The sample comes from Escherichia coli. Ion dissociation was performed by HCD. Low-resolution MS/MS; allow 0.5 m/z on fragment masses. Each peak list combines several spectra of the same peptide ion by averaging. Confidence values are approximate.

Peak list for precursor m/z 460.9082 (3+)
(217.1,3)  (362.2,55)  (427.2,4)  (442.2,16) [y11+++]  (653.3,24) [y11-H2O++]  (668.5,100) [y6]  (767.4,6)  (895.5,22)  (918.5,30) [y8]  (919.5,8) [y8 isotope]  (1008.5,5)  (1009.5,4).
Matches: {"GYEIHISDEAL(+6)K": 0.60}